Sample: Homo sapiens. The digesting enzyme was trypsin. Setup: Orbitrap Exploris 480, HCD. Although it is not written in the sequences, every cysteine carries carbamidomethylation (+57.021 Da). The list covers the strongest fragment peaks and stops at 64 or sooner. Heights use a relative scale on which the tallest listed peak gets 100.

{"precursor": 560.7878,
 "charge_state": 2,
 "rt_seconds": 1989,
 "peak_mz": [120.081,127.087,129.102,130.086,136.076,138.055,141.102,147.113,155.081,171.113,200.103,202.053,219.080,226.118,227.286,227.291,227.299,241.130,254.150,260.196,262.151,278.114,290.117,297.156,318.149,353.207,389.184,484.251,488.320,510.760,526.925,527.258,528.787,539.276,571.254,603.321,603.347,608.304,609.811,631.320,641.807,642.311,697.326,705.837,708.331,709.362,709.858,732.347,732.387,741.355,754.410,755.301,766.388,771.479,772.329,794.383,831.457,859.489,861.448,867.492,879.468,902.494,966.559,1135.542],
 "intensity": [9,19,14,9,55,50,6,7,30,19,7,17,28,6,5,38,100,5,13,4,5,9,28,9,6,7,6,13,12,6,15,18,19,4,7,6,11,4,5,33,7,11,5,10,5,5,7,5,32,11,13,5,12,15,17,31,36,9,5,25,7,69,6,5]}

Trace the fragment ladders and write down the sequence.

Precursor m/z 560.7878, charge 2+, neutral mass 1119.561 Da.

y-ion series, C-terminus onward, starting at 19.018 (water plus a proton):
y2 262.151: +243.133 = a mass that would fit D + K, or R + S
y4 488.320: +226.169 = tentatively L/I + L/I
y5 603.347: +115.027 = D
y6 732.387: +129.040 = E
y7 831.457: +99.070 = V
y8 902.494: +71.037 = A
Subtract the last y ion from the whole peptide (MH+): 218.07 = a mass that would fit A + M(+15.99), or M + S

b series | from N-terminus | start H+ (1.007):
b2 219.080: +218.073 = a mass that would fit A + M(+15.99), or M + S
b3 290.117: +71.037 = A
b4 389.184: +99.067 = V

Together the steps give <218.073>AVED<226.169><243.133>, with each open stretch written as its mass.

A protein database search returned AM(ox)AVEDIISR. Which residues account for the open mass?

The gap of 218.073 is AM(ox), calculated 218.073.
The gap of 226.169 is II, calculated 226.168.
The gap of 243.133 is SR, calculated 243.133.
Peptide mass: 1119.559 Da (calculated).

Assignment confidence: 99%
What each peak is: {"y2": 262.15, "y4": 488.32, "y5": 603.35, "y6": 732.39, "y7": 831.46, "y8": 902.49, "b2": 219.08, "b3": 290.12, "b4": 389.18, "b2-CH4SO": 155.08, "b3-CH4SO": 226.12, "p-CH4SO^2": 528.79, "internal M(ox)AV": 318.15}